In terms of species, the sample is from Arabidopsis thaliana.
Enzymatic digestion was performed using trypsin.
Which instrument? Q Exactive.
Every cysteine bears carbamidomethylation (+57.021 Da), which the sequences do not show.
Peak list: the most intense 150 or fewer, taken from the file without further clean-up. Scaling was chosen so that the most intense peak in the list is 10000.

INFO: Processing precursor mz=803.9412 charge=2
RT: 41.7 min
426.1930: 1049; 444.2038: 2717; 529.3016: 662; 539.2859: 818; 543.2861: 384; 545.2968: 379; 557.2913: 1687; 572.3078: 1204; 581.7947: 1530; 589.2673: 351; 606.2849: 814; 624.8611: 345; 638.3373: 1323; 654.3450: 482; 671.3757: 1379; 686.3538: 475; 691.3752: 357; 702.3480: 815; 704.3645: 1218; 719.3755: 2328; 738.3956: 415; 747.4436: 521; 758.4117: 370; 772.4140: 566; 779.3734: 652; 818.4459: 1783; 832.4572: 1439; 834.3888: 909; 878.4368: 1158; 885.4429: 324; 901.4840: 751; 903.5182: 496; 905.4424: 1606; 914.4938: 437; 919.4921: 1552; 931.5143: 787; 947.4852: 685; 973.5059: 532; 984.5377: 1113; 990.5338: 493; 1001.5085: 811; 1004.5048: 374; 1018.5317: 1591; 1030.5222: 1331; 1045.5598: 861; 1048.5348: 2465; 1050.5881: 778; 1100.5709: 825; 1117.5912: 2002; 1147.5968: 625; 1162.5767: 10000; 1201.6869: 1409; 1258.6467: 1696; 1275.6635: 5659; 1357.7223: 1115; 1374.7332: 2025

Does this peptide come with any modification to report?
No modifications to list.

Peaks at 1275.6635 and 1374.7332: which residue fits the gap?
A difference of 99.0697 is observed; it matches valine (V), residue mass 99.0684.

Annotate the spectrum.
y8 903.52; y9 +F 1050.59; b6 557.29; b7 +F 704.36; b8 +K 832.46; b9 +S 919.49; b10 +E 1048.53; b11 +N 1162.58; b11^2+ 581.79; b12 +L 1275.66; b12^2+ 638.34; b13 +V 1374.73; b14^2+ +T 738.40; b6-18 539.29; b7-18 686.35; b9-18 901.48; b10-18 1030.52; b12-17 1258.65; a6 529.30

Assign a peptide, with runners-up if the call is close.
  SAVADIFKSENLVTL - confident, 99%

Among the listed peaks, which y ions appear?
y8 and y9.

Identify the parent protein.
5'-adenylylsulfate reductase 1, chloroplastic (APR1, P92979), residues 344 to 358 (shared; other genes: 2).